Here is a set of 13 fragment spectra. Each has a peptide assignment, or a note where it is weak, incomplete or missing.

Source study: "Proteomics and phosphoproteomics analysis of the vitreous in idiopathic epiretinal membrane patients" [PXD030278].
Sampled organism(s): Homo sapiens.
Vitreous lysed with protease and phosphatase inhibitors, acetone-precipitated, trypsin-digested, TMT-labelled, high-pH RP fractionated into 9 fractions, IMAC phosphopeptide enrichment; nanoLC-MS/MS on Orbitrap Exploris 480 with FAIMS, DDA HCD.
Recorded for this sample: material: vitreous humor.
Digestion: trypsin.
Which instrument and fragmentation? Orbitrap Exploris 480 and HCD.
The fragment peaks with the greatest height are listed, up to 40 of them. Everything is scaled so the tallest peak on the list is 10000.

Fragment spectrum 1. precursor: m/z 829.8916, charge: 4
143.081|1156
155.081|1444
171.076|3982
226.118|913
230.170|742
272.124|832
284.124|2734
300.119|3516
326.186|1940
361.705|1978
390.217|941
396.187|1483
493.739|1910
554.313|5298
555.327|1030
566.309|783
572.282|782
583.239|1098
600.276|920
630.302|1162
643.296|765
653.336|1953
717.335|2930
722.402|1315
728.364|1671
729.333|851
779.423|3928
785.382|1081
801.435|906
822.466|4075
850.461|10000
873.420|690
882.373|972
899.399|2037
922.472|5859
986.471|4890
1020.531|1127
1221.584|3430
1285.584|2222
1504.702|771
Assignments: b8 (850.461), y10-64 (922.472), b4 (554.313), y10 (986.471), a8 (822.466), P(ox)G internal (171.076), b7 (779.423), GEP(ox) internal (300.119), y13-64 (1221.584), y7 (717.335), PGE internal (284.124), y13 (1285.584), y7-64 (653.336), y10^2+ (493.739), P(ox)GPQ internal (396.187), GP internal (155.081), b6 (722.402), y6 (630.302), P(ox)G-28 internal (143.081), b10 (1020.531), PGEP(ox)GE internal (583.239), P(ox)GPQGF internal (600.276), PQ internal (226.118), y16-64 (1504.702), y13^2+ (643.296), whole tag (230.170), y9 (873.420)
Best hit: (tmt)-GPP(ox)GPAGAP(ox)GPQGFQGNPGEP(ox)GEP(ox)GVSGPM(ox)GPR - outside chance

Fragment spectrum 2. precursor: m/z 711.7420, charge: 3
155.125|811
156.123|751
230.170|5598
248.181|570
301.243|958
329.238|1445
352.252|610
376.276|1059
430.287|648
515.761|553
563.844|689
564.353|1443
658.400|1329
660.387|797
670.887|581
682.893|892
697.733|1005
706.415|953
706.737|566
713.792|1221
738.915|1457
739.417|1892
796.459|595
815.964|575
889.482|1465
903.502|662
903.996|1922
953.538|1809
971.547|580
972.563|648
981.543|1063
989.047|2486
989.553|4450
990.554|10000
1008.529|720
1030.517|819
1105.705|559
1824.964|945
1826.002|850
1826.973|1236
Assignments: whole tag (230.170), b1 (329.238), b4 (658.400), y1 (376.276), a1 (301.243), b8^2+ (682.893), y5^2+ (563.844), b2 (430.287)
Best hit: (tmt)-VTVEHPDK(tmt)LEEK(tmt) with a sodium ion in place of a proton (+21.982 Da); the site is not settled - uncertain

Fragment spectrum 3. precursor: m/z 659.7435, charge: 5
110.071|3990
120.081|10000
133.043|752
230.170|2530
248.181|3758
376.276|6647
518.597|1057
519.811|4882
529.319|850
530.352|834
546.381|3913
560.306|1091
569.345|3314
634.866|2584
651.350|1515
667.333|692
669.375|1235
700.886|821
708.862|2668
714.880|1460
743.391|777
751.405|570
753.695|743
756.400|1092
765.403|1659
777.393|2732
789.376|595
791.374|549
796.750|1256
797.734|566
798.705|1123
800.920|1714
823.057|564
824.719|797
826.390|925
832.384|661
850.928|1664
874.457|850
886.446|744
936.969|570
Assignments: Imm-F (120.081), y1 (376.276), b7^2+ (519.811), Imm-H (110.071), y2 (546.381), b8^2+ (569.345), b9^2+ (634.866), whole tag (230.170), b12^2+ (800.920), b11^2+ (765.403), b10^2+ (714.880), b11-18^2+ (756.400), b13^2+ (874.457), Imm-C(cam) (133.043), b17^3+ (753.695), y17^3+ (791.374)
Best hit: (tmt)-LVRPEVDVMC(cam)TAFH(ox)DNEETFLK(ac)K(tmt) - uncertain

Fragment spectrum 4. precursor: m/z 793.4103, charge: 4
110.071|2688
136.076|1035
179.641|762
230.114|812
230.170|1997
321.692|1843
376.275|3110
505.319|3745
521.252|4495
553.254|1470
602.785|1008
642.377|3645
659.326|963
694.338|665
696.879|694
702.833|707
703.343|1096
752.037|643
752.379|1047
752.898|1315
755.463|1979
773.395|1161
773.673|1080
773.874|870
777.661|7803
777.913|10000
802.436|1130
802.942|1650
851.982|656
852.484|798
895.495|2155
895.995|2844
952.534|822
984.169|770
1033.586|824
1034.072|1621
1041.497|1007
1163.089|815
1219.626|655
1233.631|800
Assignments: none
Best hit: not identified

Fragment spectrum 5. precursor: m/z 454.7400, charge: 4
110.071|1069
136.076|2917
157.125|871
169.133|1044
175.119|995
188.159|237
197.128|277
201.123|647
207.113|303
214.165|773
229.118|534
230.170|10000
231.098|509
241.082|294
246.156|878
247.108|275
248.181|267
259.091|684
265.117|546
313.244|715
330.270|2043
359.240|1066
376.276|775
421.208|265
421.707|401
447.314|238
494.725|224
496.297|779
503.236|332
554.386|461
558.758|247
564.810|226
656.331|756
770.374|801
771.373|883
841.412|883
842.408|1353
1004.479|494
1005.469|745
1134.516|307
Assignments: whole tag (230.170), Imm-Y (136.076), a1 (330.270), Imm-H (110.071), y3 (359.240), y1 (175.119), y7 (841.412), y2 (246.156), y6 (770.374), y4 (496.297), y5 (656.331), y8 (1004.479), b3 (554.386), y7^2+ (421.208)
Best hit: K(tmt)PVEEYANC(cam)HLAR - probable; alternatively (tmt)-KPVEEYANC(cam)HLAR - outside chance
Too few site-determining ions to place the modification firmly.
Modifications: a TMT 6/10/11-plex tag on K1 and carbamidomethylation on C9
Calculated mass: 1814.9300 Da
Protein's organism: Homo sapiens

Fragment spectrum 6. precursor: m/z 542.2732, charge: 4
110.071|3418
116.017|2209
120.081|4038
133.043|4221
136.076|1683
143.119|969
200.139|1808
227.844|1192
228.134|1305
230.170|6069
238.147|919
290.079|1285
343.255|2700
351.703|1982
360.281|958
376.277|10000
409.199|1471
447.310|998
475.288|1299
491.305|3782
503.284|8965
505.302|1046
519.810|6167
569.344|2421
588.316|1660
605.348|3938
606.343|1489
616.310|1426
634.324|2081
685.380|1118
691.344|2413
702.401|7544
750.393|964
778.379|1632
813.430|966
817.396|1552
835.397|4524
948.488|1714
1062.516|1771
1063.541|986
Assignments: y1 (376.277), b2 (503.284), y4 (702.401), whole tag (230.170), b6 (835.397), Imm-C(cam) (133.043), y3 (605.348), y2 (491.305), b1 (343.255), b4 (691.344), b3 (634.324), y4^2+ (351.703), LN-28 internal (200.139), b8 (1062.516), b7 (948.488), y3-17 (588.316), b5 (778.379), b6-18 (817.396), b3-18 (616.310), LN internal (228.134), a2 (475.288), C(cam)E internal (290.079), y4-17 (685.380), y5-18 (813.430)
Best hit: (tmt)-LC(cam)MGSGLNLC(cam)EPNN(deam)K(tmt) - secure
Modifications: a TMT 6/10/11-plex tag on the N-terminus, carbamidomethylation on C2, carbamidomethylation on C10, deamidation on N14 and a TMT 6/10/11-plex tag on K15
Calculated mass: 2165.0685 Da
Protein's organism: Homo sapiens

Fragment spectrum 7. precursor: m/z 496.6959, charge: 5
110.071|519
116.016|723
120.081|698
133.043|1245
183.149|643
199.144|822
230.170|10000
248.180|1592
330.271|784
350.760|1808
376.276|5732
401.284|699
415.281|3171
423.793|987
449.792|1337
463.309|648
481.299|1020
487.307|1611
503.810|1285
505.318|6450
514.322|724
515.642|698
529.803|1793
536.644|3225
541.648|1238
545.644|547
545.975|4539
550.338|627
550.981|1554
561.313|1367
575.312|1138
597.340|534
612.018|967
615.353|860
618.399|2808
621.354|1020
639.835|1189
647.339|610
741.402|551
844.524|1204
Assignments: whole tag (230.170), y2 (505.318), y1 (376.276), b7^3+ (545.975), b3^2+ (415.281), y3 (618.399), b2^2+ (350.760), y2-18 (487.307), Imm-C(cam) (133.043), b6^2+ (639.835), b5^2+ (575.312), b9^3+ (621.354), K(tmt)EC(cam) internal (647.339)
Best hit: (tmt)-LK(tmt)EC(cam)C(cam)EK(tmt)P(ox)LLEK(tmt) - favoured

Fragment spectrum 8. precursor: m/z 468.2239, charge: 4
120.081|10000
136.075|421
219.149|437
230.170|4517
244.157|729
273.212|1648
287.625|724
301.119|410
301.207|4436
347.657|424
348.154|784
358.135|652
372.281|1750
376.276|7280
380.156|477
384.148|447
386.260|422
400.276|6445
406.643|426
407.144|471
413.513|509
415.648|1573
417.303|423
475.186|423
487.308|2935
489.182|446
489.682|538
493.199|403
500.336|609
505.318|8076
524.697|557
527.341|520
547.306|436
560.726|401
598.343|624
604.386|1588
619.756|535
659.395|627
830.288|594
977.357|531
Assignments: Imm-F (120.081), y2 (505.318), y1 (376.276), b2 (400.276), whole tag (230.170), b1 (301.207), y2-18 (487.308), a2 (372.281), a1 (273.212), y3 (604.386), y2-18^2+ (244.157), b3 (547.306)
Best hit: (tmt)-AVM(ox)DDFAAFVEK(tmt) + an iron(III) ion in place of three protons (+52.911 Da) (site open) - probable
Protein's organism: Homo sapiens

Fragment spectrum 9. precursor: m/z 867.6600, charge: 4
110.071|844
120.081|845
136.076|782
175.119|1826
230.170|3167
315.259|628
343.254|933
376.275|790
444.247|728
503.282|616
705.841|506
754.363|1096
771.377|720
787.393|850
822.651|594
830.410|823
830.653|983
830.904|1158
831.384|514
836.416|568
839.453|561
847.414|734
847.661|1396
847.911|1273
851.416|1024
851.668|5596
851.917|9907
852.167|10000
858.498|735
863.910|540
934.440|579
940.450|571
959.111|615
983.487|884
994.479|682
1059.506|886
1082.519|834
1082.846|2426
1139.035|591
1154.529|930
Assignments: whole tag (230.170), y1 (175.119), b1 (343.254), y10 (1154.529), y15^2+ (983.487), b6-64 (787.393), Imm-F (120.081), Imm-Y (136.076), y7 (771.377), a1 (315.259), b2 (503.282), y8 (934.440)
Best hit: (tmt)-LC(cam)M(ox)GSGLNLC(cam)EPNNK(tmt)EGYYGYTGAFR + a sodium ion in place of a proton (+21.982 Da) (site open) - uncertain

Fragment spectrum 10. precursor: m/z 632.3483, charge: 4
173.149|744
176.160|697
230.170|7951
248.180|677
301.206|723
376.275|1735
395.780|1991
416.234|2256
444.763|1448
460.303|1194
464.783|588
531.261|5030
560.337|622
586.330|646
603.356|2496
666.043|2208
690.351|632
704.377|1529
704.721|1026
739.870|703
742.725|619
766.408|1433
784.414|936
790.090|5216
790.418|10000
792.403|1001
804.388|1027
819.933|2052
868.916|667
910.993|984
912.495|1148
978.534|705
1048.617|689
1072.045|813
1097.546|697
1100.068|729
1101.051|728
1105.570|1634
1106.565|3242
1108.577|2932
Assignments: whole tag (230.170), b3 (531.261), b2 (416.234), y11^3+ (666.043), y10^2+ (819.933), y3^2+ (395.780), y1 (376.275), y12^3+ (704.377), b4^2+ (444.763), y4^2+ (460.303), b10^2+ (804.388), b1 (301.206), b9^2+ (739.870), b11^2+ (868.916), y6^2+ (560.337), y13^3+ (742.725)
Best hit: (tmt)-ADDK(tmt)ET(-h2o)C(cam)FAEEGK(tmt)K(tmt) - uncertain; alternatively (tmt)-ADDK(tmt)E(-h2o)TC(cam)FAEEGK(tmt)K(tmt) - uncertain
Too few site-determining ions to place the modification firmly.
Protein's organism: Homo sapiens

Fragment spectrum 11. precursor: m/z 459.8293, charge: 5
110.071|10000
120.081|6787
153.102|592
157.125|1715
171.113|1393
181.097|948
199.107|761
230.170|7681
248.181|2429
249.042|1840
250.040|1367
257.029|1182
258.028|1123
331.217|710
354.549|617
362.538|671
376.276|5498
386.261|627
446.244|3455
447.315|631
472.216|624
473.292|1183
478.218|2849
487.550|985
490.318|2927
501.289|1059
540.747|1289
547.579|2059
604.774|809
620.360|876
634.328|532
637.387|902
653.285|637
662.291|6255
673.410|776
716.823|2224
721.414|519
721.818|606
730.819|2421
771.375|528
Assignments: Imm-H (110.071), whole tag (230.170), Imm-F (120.081), b9^2+ (662.291), y1 (376.276), b2 (446.244), y2 (490.318), b10^2+ (730.819), PT-28 internal (171.113), b7^2+ (540.747), y2-17 (473.292), b10^3+ (487.550), PT-18 internal (181.097), y3 (637.387), y3-17 (620.360), b8^2+ (604.774), PT internal (199.107), b1 (331.217), b9-18^2+ (653.285), b10-18^2+ (721.818), b4 (634.328), b5 (771.375), y4-17 (721.414)
Best hit: (tmt)-TDTSHH(cam)DQDHPTFNK(tmt) - uncertain; alternatively (tmt)-TDTSHHD(cam)QDHPTFNK(tmt) - outside chance; alternatively (tmt)-TDTSH(cam)HDQDHPTFNK(tmt) - outside chance
Too few site-determining ions to place the modification firmly.

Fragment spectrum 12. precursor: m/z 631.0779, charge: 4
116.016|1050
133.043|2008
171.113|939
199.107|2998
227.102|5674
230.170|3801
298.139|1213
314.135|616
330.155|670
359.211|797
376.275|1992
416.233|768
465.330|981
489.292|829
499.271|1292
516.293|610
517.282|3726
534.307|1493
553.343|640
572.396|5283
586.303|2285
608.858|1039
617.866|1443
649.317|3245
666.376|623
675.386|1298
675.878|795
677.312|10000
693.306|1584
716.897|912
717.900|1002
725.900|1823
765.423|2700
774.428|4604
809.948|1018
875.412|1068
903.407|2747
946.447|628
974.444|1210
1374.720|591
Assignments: none
Best hit: unknown

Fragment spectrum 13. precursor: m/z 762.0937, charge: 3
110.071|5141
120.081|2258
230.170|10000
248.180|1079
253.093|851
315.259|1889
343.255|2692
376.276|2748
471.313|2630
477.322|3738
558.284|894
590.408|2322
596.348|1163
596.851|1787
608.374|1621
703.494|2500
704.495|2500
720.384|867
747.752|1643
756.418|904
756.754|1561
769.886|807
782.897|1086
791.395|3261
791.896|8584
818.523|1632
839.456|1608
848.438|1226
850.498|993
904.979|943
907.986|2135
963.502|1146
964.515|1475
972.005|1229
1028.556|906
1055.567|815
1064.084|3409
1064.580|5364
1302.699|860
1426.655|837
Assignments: whole tag (230.170), Imm-H (110.071), y2 (477.322), b11^2+ (791.395), y1 (376.276), b1 (343.255), b2 (471.313), y4 (703.494), y3 (590.408), a1 (315.259), b3 (608.374), precursor-17^3+ 13C (756.754), y8^2+ (596.348), b5 (850.498), precursor-17^3+ (756.418)
Best hit: (tmt)-LQHLENELTHDIITK(tmt) with a sodium ion in place of a proton (+21.982 Da) (unlocalised) - probable
Protein's organism: Homo sapiens